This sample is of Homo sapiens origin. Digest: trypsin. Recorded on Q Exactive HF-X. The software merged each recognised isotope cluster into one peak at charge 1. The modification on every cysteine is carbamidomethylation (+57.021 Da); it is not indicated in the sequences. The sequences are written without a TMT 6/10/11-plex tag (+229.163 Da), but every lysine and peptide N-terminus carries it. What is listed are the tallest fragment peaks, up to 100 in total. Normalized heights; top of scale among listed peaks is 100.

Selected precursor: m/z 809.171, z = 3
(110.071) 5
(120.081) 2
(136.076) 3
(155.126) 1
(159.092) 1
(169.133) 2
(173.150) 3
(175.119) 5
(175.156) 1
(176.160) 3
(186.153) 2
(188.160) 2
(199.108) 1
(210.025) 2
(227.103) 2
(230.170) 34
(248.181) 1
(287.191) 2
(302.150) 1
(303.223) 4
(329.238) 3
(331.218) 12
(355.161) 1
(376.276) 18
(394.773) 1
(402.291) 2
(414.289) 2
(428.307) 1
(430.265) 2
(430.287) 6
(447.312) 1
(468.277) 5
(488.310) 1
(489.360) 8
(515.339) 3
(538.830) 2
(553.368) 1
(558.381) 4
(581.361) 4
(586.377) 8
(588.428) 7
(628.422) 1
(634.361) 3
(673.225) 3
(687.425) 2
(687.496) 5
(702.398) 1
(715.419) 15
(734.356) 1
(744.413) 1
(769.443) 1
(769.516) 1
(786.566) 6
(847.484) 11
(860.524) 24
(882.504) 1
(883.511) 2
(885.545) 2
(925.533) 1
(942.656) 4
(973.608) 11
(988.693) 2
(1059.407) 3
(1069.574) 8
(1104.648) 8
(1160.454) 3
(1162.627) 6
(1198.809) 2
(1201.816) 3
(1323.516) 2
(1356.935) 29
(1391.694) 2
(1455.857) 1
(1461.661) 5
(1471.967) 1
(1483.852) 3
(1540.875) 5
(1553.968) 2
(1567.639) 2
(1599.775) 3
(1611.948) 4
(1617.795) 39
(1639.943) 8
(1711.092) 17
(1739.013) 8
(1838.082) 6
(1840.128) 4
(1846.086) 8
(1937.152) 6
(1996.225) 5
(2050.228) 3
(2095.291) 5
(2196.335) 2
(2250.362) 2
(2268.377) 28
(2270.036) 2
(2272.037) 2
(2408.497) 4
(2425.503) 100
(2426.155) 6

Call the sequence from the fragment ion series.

The uncharged mass of the precursor at m/z 809.171 (3+) is 2424.491 Da.

From the C-terminus, the y series, with water plus one proton (19.018) as its origin:
y1 376.276: +357.258 = K(+229.16)
y2 489.360: +113.084 = L/I
y3 588.428: +99.068 = V
y4 687.496: +99.068 = V
y5 786.566: +99.070 = V
y(n) 942.656: +156.090 = possibly R, or G + V (order not shown)
y(n) 1356.935: +414.279 = possibly G + K(+229.16) (order not shown)
y(n) 1471.967: +115.032 = D
y(n) 1711.092: +239.125 = an unresolved gap
y(n) 1840.128: +129.036 = E
y(n) 1996.225: +156.097 = possibly R, or G + V (order not shown)
y(n) 2095.291: +99.066 = V
From the final y ion to the full peptide (MH+): 330.21 = T with the terminal +229.16

Beginning at a proton (1.007), read the b ions from the N-terminus:
b1 331.218: +330.211 = T with the terminal +229.16
b2 430.287: +99.069 = V
b(n) 586.377: +156.090 = possibly R, or G + V (order not shown)
b(n) 715.419: +129.042 = E
b(n) 883.511: +168.092 = possibly A + P (order not shown)
b(n) 1069.574: +186.063 = possibly W, or A + D, or E + G (order not shown)
b(n) 1483.852: +414.278 = possibly G + K(+229.16) (order not shown)
b(n) 1540.875: +57.023 = G
b(n) 1639.943: +99.068 = V
b(n) 1739.013: +99.070 = V
b(n) 1838.082: +99.069 = V
b(n) 1937.152: +99.070 = V
b(n) 2050.228: +113.076 = L/I
Last b -> MH+ - H2O (whole peptide): 357.26 = K(+229.16)

Joining the ladders at b 883.511 and y 1471.967: 71.03 = A

Combined: TV{156.090}E{168.092}AD{414.278}GVVVVLK. These steps give only the mass of each gap. Leu and Ile weigh the same, so both are written L.

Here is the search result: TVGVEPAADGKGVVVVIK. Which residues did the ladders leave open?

GV accounts for the 156.090 gap (calc. 156.090).
PA accounts for the 168.092 gap (calc. 168.090).
GK[TMT6plex] accounts for the 414.278 gap (calc. 414.279).
The whole peptide comes to 2424.492 Da, against 2424.491 measured.

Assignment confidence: firm
What each peak is: parent (2425.503) | cleaved tag (230.170) | y_9 (1356.935) | y_1 (376.276) | y_13 (1711.092) | b_5 (715.419) | b_1 (331.218) | b_9 (1069.574) | y_2 (489.360) | b_14 (1739.013) | b_4 (586.377) | b_13 (1639.943) | y_3 (588.428) | b_16 (1937.152) | b_2 (430.287) | b_15 (1838.082) | y_5 (786.566) | y_4 (687.496) | y_16 (1996.225) | b_12 (1540.875) | y_17 (2095.291) | y_14 (1840.128) | a_1 (303.223) | a_13 (1611.948) | y_7 (942.656) | a_4 (558.381) | b_11 (1483.852) | b_17 (2050.228) | a_5 (687.425) | a_2 (402.291) | b_7 (883.511) | a_11 (1455.857) | y_10 (1471.967) | internal PAADGK (769.443) | internal PAAD (355.161)